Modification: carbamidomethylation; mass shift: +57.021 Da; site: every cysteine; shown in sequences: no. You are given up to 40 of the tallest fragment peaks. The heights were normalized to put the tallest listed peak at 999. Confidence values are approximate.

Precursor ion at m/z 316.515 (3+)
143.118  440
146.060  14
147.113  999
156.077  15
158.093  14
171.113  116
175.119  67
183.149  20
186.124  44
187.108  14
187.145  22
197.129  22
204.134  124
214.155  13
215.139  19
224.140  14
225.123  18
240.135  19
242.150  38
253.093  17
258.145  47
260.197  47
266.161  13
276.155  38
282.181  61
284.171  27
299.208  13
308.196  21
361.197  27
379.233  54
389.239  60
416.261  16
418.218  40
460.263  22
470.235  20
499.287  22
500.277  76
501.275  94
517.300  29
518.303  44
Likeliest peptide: PPLAVADHK, 65%; else YRPAALEK, 5%; else another sequence or form, 30%
Different peptides fit this precursor.
Neutral mass: 946.523 Da
Interpreted peaks for the leading candidate: 143.118 int(AV-CO), 147.113 y1, 171.113 int(AV), 242.150 int(AVA), 253.093 int(DH), 266.161 y2-H2O, 282.181 int(PLA), 284.171 y2, 308.196 b3, 379.233 b4, 470.235 y4

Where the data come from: Origin (species): Rattus norvegicus. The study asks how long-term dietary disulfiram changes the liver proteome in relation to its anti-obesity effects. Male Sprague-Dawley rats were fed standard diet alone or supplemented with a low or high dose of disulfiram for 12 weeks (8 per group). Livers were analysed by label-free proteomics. Conditions of this sample: strain: Sprague-Dawley; material: liver; treatment: disulfiram; dose: 100 mg/kg body weight; medium: standard diet; time: 12 weeks. Digestion enzyme: trypsin. For these measurements the instrument was Q Exactive and fragmentation was done by HCD.